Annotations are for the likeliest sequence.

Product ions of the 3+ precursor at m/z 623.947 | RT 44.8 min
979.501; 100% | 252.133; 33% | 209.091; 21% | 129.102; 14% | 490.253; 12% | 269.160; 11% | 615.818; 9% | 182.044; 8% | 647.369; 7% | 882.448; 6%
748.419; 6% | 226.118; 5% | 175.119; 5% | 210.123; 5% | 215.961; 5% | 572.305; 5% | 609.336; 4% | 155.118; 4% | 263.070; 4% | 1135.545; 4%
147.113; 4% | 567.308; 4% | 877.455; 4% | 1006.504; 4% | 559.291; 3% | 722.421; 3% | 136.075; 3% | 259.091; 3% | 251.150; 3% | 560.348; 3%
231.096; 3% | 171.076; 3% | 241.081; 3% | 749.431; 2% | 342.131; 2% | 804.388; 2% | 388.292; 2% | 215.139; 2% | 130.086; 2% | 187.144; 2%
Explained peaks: 147.113 y1, 388.292 y3, 560.348 y5, 647.369 y6, 748.419 y7, 877.455 y8, 1006.504 y9, 1135.545 y10, 804.388 y14²⁺, 263.070 b2, 129.102 y1-H2O, 130.086 y1-NH3, 615.818 y11-H2O²⁺
Shortlist:
* DM[+15.9949]EETIEEETSGDLKK (0.99)
PTMs: oxidation on M2; Molecular formula: C75H124N18O35S; Calculated mass: 1868.8197 Da; Share of listed intensity explained: 20%; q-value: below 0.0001; From protein: Annexin A13 (Anxa13, Q99JG3); Observed mass: 1868.819 Da; Residues whose order the peaks leave open: D1-M2, E3-I6, G12-D13, L14-K15

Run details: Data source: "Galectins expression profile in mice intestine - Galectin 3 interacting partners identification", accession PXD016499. Sampled organism(s): Mus musculus. Jejunum enterocyte lysates (Triton X-100/NP40); lactose-agarose pull-down with on-bead trypsin/LysC digestion, or Gal3-His Ni-NTA pull-down, SDS-PAGE band, in-gel digestion, StageTip desalting; nanoLC-MS/MS on Q Exactive HF-X or Orbitrap Fusion. Recorded for this sample: strain: C57BL/6; material: jejunum enterocytes. Digestion was done with trypsin. Fragmentation by HCD.